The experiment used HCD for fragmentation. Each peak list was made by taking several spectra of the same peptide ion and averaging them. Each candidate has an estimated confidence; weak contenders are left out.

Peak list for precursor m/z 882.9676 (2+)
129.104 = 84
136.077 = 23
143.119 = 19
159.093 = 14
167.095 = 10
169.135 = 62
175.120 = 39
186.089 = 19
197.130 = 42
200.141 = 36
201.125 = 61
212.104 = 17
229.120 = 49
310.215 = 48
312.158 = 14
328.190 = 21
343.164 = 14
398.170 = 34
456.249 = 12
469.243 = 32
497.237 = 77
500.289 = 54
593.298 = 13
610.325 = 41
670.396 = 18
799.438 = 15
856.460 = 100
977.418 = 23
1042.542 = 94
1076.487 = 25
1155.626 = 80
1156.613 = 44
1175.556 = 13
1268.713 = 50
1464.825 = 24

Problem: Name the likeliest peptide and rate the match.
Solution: [+57.0215]-AGDPVILWGEGLPVER
Probability correct: 98%

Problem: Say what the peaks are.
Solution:
- 175.120: y1
- 500.289: y4
- 670.396: y6
- 799.438: y7
- 856.460: y8
- 1042.542: y9
- 1155.626: y10
- 1268.713: y11
- 1464.825: y13
- 186.089: b2
- 398.170: b4
- 497.237: b5
- 610.325: b6
- 469.243: a5
- 169.135: int(PV-CO)
- 197.130: int(PV)
- 201.125: int(VE-CO)
- 229.120: int(VE)
- 310.215: int(PVI)
- 312.158: int(DPV)
- 159.093: imm. W
- 1156.613: y10 isotope

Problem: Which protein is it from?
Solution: Alanine racemase, biosynthetic (alr, P0A6B4), residues 318 to 333.

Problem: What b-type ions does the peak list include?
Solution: b2, b4, b5 and b6.

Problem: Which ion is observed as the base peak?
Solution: Peak at m/z 856.460, assigned y8: the last 8 residues (GEGLPVER), charge 1+.

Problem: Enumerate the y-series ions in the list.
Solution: y1, y4, y6, y7, y8, y9, y10, y11 and y13.